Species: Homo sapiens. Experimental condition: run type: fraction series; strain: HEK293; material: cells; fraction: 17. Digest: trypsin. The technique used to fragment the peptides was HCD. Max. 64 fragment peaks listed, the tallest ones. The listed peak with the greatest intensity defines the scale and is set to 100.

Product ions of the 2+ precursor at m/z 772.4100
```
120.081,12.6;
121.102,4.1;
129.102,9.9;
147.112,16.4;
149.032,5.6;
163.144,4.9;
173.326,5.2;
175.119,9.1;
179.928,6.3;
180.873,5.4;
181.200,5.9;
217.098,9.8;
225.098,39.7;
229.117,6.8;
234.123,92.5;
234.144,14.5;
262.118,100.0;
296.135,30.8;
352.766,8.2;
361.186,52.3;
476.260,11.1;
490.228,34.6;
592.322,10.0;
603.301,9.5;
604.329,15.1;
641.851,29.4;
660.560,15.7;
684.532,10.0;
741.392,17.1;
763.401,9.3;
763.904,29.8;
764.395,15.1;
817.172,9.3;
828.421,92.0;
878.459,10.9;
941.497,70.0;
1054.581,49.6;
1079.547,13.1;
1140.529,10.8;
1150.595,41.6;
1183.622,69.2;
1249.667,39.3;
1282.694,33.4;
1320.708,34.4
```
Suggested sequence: NFVELISHQ[Deamidated]QLSK
Assignment confidence: uncertain, 55%
Next best: NFVELISHQQ[Deamidated]LSK (uncertain, 45%)
The fragments leave the site open.
Protein: Testis-expressed protein 10 (TEX10, Q9NXF1)
Protein positions: 185-197
What each peak is, assuming the first:
  120.08 imm F
  129.10 y1-H2O
  147.11 y1
  225.10 int SH
  229.12 int VE
  234.12 a2
  234.14 y2
  262.12 b2
  361.19 b3
  490.23 b4
  592.32 y10^2
  604.33 y5
  641.85 y11^2
  741.39 y6
  763.40 parent-H2O^2
  828.42 y7
  941.50 y8
  1054.58 y9
  1183.62 y10
  1282.69 y11